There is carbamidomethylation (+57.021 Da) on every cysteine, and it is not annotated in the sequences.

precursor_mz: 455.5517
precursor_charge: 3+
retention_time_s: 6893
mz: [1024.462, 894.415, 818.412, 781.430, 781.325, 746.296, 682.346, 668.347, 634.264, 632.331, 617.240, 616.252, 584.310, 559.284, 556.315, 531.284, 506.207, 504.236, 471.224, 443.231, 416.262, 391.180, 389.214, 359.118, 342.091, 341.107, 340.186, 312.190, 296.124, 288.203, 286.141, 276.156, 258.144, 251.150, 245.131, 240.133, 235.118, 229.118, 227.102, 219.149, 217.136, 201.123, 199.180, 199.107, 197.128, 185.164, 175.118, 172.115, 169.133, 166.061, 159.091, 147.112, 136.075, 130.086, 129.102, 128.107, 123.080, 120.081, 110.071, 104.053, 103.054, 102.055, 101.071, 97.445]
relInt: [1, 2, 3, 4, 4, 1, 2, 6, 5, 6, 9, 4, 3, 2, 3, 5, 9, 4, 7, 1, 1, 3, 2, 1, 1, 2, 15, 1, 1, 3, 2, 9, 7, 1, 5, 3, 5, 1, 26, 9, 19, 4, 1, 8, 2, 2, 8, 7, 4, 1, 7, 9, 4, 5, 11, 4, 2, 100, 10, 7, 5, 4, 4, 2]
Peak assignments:
  101.071 imm. Q
  102.055 imm. E
  104.053 imm. M
  120.081 imm. F
  129.102 y1-18
  130.086 y1-17
  147.112 y1
  199.107 internal PE-28
  217.136 a2
  227.102 internal PE
  245.131 b2
  258.144 y2-18
  276.156 y2
  340.186 internal LPE
  359.118 internal QDD
  389.214 internal LFQ
  391.180 y3
  443.231 a4
  471.224 b4
  506.207 y4
  556.315 a5
  584.310 b5
  616.252 y5-18
  617.240 y5-17
  634.264 y5
  781.325 y6
  894.415 y7
Ranking:
* MLPELFQDDEK 99%
Chemical formula: C60H93N13O21S
Calculated monoisotopic mass: 1363.6330 Da
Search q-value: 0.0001
Protein: Unconventional myosin-Va (Myo5a, Q99104)
Observed mass: 1363.633 Da
Order not fixed by the main ion series: M1-L2, P3-E4

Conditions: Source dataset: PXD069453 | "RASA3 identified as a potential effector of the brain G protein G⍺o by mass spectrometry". Organism(s): Mus musculus. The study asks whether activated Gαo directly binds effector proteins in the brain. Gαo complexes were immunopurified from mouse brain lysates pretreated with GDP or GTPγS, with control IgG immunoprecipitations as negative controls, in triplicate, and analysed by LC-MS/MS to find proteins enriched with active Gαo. Sample conditions: material: whole brain lysate immunoprecipitate; treatment: anti-Gαo IP, GTPγS; dose: 100 µM nucleotide; extract: gel plug in-gel tryptic digest. Proteins were digested with trypsin. Run on Q Exactive Plus, fragmented with HCD.